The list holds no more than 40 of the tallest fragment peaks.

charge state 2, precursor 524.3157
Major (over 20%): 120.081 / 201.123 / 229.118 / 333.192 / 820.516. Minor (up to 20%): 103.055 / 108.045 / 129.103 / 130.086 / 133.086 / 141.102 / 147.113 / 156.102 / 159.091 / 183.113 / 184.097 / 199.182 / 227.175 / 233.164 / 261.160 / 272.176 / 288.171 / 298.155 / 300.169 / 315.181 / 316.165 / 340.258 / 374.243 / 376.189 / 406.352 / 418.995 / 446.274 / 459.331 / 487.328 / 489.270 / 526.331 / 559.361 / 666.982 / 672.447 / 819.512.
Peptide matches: {"DLFLLIWK": 0.99}
Modifications: none
Formula: C54H82N10O11
Calculated mass: 1046.6165 Da
Cleavages seen: 6 of 7
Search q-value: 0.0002
Taxon: Drosophila melanogaster
Order taken from the database: D1-L2
Peak labels: imm. F at 120.081, y1-H2O at 129.103, y1-NH3 at 130.086, y1 at 147.113, imm. W at 159.091, LL-CO internal at 199.182, a2 at 201.123, LL internal at 227.175, b2 at 229.118, LF-CO internal at 233.164, LF internal at 261.160, IW-CO internal at 272.176, IW internal at 300.169, y2-H2O at 315.181, y2-NH3 at 316.165, y2 at 333.192, LLI internal at 340.258, LFL internal at 374.243, b3 at 376.189, y3 at 446.274, LFLL internal at 487.328, b4 at 489.270, y4 at 559.361, y5 at 672.447, y6 at 819.512

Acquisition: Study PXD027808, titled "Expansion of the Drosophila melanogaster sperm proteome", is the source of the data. This one is from Drosophila melanogaster. Sample details: strain: w1118; material: sperm from seminal vesicles; time: 7 days old; medium: cornmeal medium. Peptides were generated by digestion with trypsin. MS instrument: Q Exactive.